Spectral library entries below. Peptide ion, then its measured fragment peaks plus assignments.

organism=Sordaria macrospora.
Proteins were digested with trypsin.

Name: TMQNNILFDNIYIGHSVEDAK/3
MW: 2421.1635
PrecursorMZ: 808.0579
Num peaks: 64
199.180 53
205.101 466 a2
218.150 426 y2
226.082 83
228.134 56 internal NI
229.093 190 internal NN
233.094 161 b2
243.108 121 internal QN
249.090 87
320.126 54
333.178 70 y3
340.125 140
342.176 170 internal NNI
357.151 61 internal QNN
361.154 58 b3
399.271 121
425.214 182
453.207 118 internal HSVE
462.226 140 y4
470.232 82 internal QNNI
490.227 67 internal LFDN
561.291 57 y5
572.214 134 b5-NH3
601.370 344
603.313 73
625.261 49
636.342 184
648.316 178 y6
668.285 53
696.293 49
731.351 71
751.365 54
785.374 249 y7
804.883 70
842.400 999 y8
848.427 827
860.930 51 y15²⁺
861.419 177
901.405 102
920.451 90
933.463 53
955.485 543 y9
961.493 66
997.996 70
1019.531 63
1033.526 56
1055.507 51
1085.540 51
1086.519 114 y19-H2O²⁺
1100.530 56 y10-H2O
1118.547 838 y10
1128.521 79
1171.626 289
1231.609 166 y11
1242.683 60
1345.655 125 y12
1390.582 59
1460.685 256 y13
1503.715 50
1504.701 55
1607.763 205 y14
1608.740 259
1720.851 56 y15
1721.812 78
Match confidence: highly likely

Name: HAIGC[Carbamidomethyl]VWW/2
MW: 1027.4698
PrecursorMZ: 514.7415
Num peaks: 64
72.079 268 imm V
84.045 18
84.081 21
85.101 15
86.097 190 imm L/I
110.071 149 imm H
116.016 31
120.081 43
129.055 21
129.102 31
132.080 50
133.043 10 imm C(cam)
136.075 32
146.060 54
159.091 991 imm W
169.076 10
170.060 63
175.118 40
181.109 52 a2
185.164 17
187.086 161 y1-H2O
188.070 999
199.180 26
205.096 384 y1
209.102 227 b2
226.154 11
245.092 187
259.122 131
263.149 12
304.177 70 b3-H2O
308.171 12
317.127 11 internal GC[Carbamidomethyl]V
322.186 68 b3
324.144 10
331.141 21 internal IGC[Carbamidomethyl]
331.207 10
339.202 17
374.148 91
379.208 60 b4
391.174 90 y2
395.182 19
396.234 49
410.239 12
412.695 25 b7²⁺
426.151 10
430.213 20 internal IGC[Carbamidomethyl]V
448.229 67
506.308 13
511.238 40
519.301 30
525.222 46
539.239 267 b5
547.297 122
593.284 27
610.312 218 a6
620.296 24 b6-H2O
634.362 12
638.307 433 b6
643.335 10
711.296 42
753.354 13
780.391 25
796.391 90 a7
824.393 68 b7
Match confidence: almost certain